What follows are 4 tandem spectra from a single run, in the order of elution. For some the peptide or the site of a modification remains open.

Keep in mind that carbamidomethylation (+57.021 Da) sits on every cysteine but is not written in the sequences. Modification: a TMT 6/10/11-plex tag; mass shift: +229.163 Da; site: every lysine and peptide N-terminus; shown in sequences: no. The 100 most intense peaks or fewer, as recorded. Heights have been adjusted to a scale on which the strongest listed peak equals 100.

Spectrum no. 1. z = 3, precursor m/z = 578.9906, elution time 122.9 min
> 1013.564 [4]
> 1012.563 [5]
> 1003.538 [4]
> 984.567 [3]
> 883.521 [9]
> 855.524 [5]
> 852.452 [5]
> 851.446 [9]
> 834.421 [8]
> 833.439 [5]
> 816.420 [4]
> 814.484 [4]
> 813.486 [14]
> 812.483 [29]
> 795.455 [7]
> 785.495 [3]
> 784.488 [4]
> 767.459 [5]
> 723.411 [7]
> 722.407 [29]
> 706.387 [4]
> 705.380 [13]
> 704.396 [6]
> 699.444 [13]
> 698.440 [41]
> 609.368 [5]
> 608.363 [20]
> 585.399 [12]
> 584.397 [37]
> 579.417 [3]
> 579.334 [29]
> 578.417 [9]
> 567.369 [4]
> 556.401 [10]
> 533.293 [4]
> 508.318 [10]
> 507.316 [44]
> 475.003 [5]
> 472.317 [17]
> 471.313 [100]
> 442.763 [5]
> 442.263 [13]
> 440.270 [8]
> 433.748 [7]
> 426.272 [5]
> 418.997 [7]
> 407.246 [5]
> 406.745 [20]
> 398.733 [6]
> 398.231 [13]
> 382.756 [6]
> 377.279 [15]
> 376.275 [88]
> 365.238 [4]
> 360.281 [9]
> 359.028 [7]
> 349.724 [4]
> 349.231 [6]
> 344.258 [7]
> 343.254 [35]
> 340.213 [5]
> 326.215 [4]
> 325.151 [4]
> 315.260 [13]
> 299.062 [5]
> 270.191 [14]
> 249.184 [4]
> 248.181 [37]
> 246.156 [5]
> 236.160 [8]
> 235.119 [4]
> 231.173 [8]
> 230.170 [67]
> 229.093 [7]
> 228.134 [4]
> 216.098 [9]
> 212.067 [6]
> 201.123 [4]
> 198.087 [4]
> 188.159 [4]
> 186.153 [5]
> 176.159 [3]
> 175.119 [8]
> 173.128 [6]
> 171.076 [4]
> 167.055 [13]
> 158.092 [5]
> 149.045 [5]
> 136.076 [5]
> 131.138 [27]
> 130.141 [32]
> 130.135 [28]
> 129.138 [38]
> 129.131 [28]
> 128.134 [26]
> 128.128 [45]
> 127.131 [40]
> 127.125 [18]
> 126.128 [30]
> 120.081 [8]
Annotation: y1 +K = 376.28, y2 +M = 507.32, y3 +T = 608.36, y4 +N = 722.41, y5 +E = 851.45, b1 +I = 343.25, b2 +Q = 471.31, b3 +I = 584.40, b4 +N = 698.44, b5 +N = 812.48, b6 +A = 883.52, b7 +E = 1012.56, y4-H2O = 704.40, y4-NH3 = 705.38, y5-H2O = 833.44, y5-NH3 = 834.42, b3-NH3 = 567.37, b5-NH3 = 795.46, a1 = 315.26, a3 = 556.40, a5 = 784.49, a6 = 855.52, a7 = 984.57, NT-H2O internal = 198.09, NT internal = 216.10, IN internal = 228.13, NN internal = 229.09, tag ion = 230.17, reporter = 126.13, reporter = 127.13, reporter = 127.13, reporter = 128.13, reporter = 128.13, reporter = 129.13, reporter = 129.14, reporter = 130.14, reporter = 130.14, reporter = 131.14, tag ion iso1 = 231.17, b1 iso1 = 344.26, y1 iso1 = 377.28, b2 iso1 = 472.32, y2 iso1 = 508.32, b3 iso1 = 585.40, y3 iso1 = 609.37, b4 iso1 = 699.44, y4-NH3 iso1 = 706.39, y4 iso1 = 723.41, a5 iso1 = 785.50, b5 iso1 = 813.49, b5 iso2 = 814.48, y5 iso1 = 852.45, b7 iso1 = 1013.56
Assignment: IQINNAENTMK via the M+1 peak, probability 99%
Molecular formula: C68[13C]8H130N18[15N]2O23S
Monoisotopic mass: 1732.9547 Da
Matched intensity: 75%
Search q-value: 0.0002
Precursor neutral mass: 1733.950 Da (M+1 peak)

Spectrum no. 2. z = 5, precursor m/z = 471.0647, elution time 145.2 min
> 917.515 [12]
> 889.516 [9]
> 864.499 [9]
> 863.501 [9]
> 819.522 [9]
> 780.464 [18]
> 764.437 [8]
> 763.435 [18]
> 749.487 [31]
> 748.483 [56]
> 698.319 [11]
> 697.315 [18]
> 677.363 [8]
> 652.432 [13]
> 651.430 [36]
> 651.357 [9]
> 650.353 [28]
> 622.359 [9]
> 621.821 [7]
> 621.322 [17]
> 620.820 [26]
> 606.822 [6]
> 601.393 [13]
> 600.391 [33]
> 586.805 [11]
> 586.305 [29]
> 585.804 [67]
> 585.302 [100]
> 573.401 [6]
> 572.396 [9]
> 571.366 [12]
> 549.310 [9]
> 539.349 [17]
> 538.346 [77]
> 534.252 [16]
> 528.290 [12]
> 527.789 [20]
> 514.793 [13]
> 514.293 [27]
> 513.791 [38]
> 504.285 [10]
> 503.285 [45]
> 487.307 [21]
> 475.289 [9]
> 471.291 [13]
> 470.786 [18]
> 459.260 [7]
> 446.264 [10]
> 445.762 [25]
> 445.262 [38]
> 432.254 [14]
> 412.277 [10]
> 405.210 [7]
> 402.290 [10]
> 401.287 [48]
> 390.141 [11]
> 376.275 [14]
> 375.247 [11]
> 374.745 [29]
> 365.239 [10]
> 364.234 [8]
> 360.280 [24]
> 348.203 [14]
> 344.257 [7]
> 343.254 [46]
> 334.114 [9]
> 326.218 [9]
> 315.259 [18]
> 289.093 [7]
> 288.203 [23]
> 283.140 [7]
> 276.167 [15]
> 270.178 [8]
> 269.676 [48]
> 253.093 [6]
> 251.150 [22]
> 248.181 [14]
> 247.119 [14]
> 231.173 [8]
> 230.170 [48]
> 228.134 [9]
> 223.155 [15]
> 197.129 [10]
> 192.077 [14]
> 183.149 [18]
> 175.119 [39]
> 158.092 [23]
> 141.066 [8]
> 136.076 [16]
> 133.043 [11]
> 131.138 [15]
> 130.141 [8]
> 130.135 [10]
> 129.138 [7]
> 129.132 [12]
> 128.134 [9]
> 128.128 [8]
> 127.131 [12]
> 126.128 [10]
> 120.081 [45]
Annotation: y1 +R = 175.12, y2 +L = 288.20, y3 +I = 401.29, y4 +H = 538.35, y4^2+ = 269.68, y5 +L = 651.43, y5^2+ = 326.22, y6 +P = 748.48, y6^2+ = 374.75, y7 +A = 819.52, b1 +I = 343.25, b2 +C = 503.29, b3 +F = 650.35, b4 +L = 763.44, y1-NH3 = 158.09, b6-CH4SO = 917.52, a1 = 315.26, a2 = 475.29, a3 = 622.36, LH-CO internal = 223.16, LN internal = 228.13, LH internal = 251.15, HD internal = 253.09, NAP internal = 283.14, PLH internal = 348.20, LHI internal = 364.23, F immonium = 120.08, C(cam) immonium = 133.04, tag ion = 230.17, reporter = 126.13, reporter = 127.13, reporter = 128.13, reporter = 128.13, reporter = 129.13, reporter = 129.14, reporter = 130.14, reporter = 130.14, reporter = 131.14, tag ion iso1 = 231.17, y4^2+ iso1 = 270.18, b1 iso1 = 344.26, y6^2+ iso1 = 375.25, y3 iso1 = 402.29, b2 iso1 = 504.29, y4 iso1 = 539.35, b3 iso1 = 651.36, y5 iso1 = 652.43, y6 iso1 = 749.49, b4 iso1 = 764.44
Assignment: ICFLM(ox)AHDALNAPLHILR via the M+1 peak, probability 75%; ICFLM(ox)AHDALN(deam)APLHILR, probability 15%
Precursor neutral mass: 2350.287 Da (M+1 peak)

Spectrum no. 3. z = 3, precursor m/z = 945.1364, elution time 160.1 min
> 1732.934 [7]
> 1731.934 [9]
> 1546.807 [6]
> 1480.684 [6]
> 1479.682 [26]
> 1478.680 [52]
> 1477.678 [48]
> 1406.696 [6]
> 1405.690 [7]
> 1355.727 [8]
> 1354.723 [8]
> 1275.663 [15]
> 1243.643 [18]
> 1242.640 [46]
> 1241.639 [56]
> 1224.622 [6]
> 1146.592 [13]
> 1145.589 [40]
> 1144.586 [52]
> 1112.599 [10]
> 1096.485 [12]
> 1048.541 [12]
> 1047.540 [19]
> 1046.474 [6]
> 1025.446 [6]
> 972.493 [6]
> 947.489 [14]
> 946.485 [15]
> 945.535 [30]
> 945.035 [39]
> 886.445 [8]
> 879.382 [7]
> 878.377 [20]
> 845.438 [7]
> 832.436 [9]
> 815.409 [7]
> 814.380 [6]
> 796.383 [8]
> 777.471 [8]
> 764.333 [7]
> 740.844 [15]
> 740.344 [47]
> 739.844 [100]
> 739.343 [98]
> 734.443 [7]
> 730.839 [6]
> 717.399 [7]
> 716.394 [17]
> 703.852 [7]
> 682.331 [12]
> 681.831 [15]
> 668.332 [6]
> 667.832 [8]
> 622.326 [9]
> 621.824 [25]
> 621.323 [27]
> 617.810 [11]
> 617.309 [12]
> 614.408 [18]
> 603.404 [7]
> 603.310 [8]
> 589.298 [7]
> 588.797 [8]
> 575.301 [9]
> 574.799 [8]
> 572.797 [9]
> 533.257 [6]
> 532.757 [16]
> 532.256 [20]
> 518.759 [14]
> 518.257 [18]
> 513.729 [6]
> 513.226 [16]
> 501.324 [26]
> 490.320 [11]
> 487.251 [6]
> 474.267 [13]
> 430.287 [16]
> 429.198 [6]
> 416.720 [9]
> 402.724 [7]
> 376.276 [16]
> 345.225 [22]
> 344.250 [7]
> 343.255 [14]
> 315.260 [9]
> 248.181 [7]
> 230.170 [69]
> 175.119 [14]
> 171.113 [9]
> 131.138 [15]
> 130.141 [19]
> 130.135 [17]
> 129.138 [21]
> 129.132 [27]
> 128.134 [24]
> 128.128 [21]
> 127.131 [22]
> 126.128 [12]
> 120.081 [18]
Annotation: y1 +R = 175.12, y3 +GL = 345.23, y4 +E = 474.27, y5 +E = 603.31, y6 +L = 716.39, y7 +E = 845.44, y9 +TT = 1047.54, y10 +P = 1144.59, y10^2+ = 572.80, y11 +P = 1241.64, y11^2+ = 621.32, y12 +L = 1354.72, b4 = 832.44, b4^2+ = 416.72, b6^2+ +AC = 532.26, b7^2+ +L = 588.80, b8^2+ +G = 617.31, b9^2+ +E = 681.83, b10 +D = 1477.68, b10^2+ = 739.34, y11-NH3 = 1224.62, b4-NH3 = 815.41, b5-NH3 = 886.45, b6-NH3 = 1046.47, LG internal = 171.11, PTTE internal = 429.20, tag ion = 230.17, reporter = 126.13, reporter = 127.13, reporter = 128.13, reporter = 128.13, reporter = 129.13, reporter = 129.14, reporter = 130.14, reporter = 130.14, reporter = 131.14, b6^2+ iso1 = 532.76, b6^2+ iso2 = 533.26, b7^2+ iso1 = 589.30, b8^2+ iso1 = 617.81, y11^2+ iso1 = 621.82, y11^2+ iso2 = 622.33, b9^2+ iso1 = 682.33, y6 iso1 = 717.40, b10^2+ iso1 = 739.84, b10^2+ iso2 = 740.34, b10^2+ iso3 = 740.84, y9 iso1 = 1048.54, y10 iso1 = 1145.59, y10 iso2 = 1146.59, y11 iso1 = 1242.64, y11 iso2 = 1243.64, y12 iso1 = 1355.73, b10 iso1 = 1478.68, b10 iso2 = 1479.68, b10 iso3 = 1480.68
Assignment: RWMEACLGEDLPPTTELEEGLR via the M+2 peak, probability 99%
Molecular formula: C119[13C]4H196N31[15N]O40S2
Monoisotopic mass: 2830.3833 Da
Matched intensity: 71%
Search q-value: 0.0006
Precursor neutral mass: 2832.387 Da (M+2 peak)

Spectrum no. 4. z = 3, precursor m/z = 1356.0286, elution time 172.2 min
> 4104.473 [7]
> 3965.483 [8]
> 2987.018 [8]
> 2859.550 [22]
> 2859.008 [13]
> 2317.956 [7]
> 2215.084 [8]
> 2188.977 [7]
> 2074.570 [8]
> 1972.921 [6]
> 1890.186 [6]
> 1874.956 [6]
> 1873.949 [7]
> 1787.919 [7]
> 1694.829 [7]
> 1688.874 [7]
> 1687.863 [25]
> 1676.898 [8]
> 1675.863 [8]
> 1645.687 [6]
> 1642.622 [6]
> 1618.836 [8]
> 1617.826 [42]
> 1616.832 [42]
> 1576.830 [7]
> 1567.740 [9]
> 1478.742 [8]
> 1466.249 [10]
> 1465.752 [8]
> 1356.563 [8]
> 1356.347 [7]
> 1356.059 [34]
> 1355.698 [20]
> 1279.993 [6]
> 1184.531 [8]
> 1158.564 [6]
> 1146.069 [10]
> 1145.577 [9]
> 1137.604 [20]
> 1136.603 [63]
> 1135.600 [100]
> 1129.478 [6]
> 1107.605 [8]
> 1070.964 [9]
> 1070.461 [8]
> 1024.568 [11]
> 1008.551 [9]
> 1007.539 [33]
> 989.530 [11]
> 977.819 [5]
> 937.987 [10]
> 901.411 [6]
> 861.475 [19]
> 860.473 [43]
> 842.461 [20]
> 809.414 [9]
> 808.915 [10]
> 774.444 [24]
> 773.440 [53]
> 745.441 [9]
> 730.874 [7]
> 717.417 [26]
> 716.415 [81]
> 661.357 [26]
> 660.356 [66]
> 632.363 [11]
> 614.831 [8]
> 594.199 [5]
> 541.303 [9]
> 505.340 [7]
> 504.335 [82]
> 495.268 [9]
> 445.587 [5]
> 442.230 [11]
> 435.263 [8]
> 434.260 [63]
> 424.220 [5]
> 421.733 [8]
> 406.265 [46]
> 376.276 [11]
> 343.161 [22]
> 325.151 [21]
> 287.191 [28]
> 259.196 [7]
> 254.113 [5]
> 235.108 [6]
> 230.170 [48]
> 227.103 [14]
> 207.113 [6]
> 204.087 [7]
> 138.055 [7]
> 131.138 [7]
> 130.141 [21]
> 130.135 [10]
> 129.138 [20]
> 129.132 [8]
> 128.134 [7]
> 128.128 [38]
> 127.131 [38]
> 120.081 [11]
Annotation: y1 +K = 376.28, y2 +Q = 504.34, y4 +PD = 716.42, y9^2+ = 614.83, y12 +PYQ = 1616.83, y12^2+ = 808.92, y13 +A = 1687.86, y15 +SV = 1873.95, y18^2+ +TWE = 1145.58, b1 +G = 287.19, b2 +F = 434.26, b4 +PE = 660.36, b5 +I = 773.44, b6 +S = 860.47, b7 +F = 1007.54, b8 +Q = 1135.60, b13 = 1576.83, b6-H2O = 842.46, b7-H2O = 989.53, a1 = 259.20, a2 = 406.27, a4 = 632.36, a5 = 745.44, a8 = 1107.61, SF-CO internal = 207.11, PE internal = 227.10, SF internal = 235.11, PSSA internal = 343.16, PSSAV internal = 442.23, F immonium = 120.08, tag ion = 230.17, reporter = 127.13, reporter = 128.13, reporter = 128.13, reporter = 129.13, reporter = 129.14, reporter = 130.14, reporter = 130.14, reporter = 131.14, b2 iso1 = 435.26, y2 iso1 = 505.34, b4 iso1 = 661.36, y4 iso1 = 717.42, b5 iso1 = 774.44, y12^2+ iso1 = 809.41, b6 iso1 = 861.48, b7 iso1 = 1008.55, b8 iso1 = 1136.60, b8 iso2 = 1137.60, y18^2+ iso1 = 1146.07, y12 iso1 = 1617.83, y12 iso2 = 1618.84, y13 iso1 = 1688.87, y15 iso1 = 1874.96
Assignment: GFPEISFQPSSAVVVTWESVAPYQGPSRDPDQK via the M+2 peak, probability 98%
Molecular formula: C179[13C]8H281N43[15N]2O56
Monoisotopic mass: 4063.0733 Da
Matched intensity: 76%
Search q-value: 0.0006
Precursor neutral mass: 4065.064 Da (M+2 peak)

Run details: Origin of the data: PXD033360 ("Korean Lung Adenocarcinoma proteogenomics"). Sample from Homo sapiens. Conditions of this sample: material: lung tissue; clinical group: never-smoker lung adenocarcinoma without EGFR or ALK alteration; extract: tryptic peptides, high-pH reversed-phase fraction, global proteome; fraction: 4. Enzymatic digestion was performed using trypsin. Fragment spectra were generated by HCD and measured on Q Exactive.